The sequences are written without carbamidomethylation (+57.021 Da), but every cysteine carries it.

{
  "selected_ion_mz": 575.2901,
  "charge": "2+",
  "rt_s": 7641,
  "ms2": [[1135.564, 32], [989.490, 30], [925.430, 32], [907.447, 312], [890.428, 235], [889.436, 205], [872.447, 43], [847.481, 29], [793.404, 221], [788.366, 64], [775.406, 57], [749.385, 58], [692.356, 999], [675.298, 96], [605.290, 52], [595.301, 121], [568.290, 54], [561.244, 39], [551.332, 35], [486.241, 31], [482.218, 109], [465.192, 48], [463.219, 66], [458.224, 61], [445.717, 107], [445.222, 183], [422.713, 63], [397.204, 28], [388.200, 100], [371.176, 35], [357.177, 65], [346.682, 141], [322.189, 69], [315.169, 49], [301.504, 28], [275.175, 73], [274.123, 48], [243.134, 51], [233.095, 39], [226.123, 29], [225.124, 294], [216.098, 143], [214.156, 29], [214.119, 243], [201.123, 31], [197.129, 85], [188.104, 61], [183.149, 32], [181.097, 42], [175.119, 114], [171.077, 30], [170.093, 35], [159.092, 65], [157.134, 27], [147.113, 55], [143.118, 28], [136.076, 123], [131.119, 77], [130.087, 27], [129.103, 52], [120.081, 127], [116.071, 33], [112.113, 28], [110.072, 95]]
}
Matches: {"(ac)-TVNTPLCFR": "99%"}
Modified residues: acetylation on the N-terminus
Chemical formula: C50H80N14O15S
Error: +0.7 ppm
Share of listed intensity explained: 70%
Cleavages seen: 7 of 8
Peak identities:
m/z 116.07: a1+
m/z 120.08: Imm-F
m/z 175.12: y1+
m/z 188.10: NT-CO internal
m/z 214.12: VN internal
m/z 216.10: NT internal
m/z 225.12: b2-H2O+
m/z 243.13: b2+
m/z 274.12: LC internal
m/z 315.17: VNT internal
m/z 322.19: y2+
m/z 346.68: y5++
m/z 357.18: b3+
m/z 371.18: PLC internal
m/z 388.20: y6-H2O++
m/z 397.20: y6++
m/z 445.22: y7-H2O++
m/z 445.72: y7-NH3++
m/z 458.22: b4+
m/z 465.19: y3-NH3+
m/z 482.22: y3+
m/z 595.30: y4+
m/z 692.36: y5+
m/z 793.40: y6+
m/z 889.44: y7-H2O+
m/z 890.43: y7-NH3+
m/z 907.45: y7+
m/z 989.49: y8-NH3+

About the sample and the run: Recorded for this sample: organism: Gallus gallus; fraction: high-pH fraction 7. Proteolytic enzyme: trypsin. Data were collected with HCD fragmentation on Q Exactive.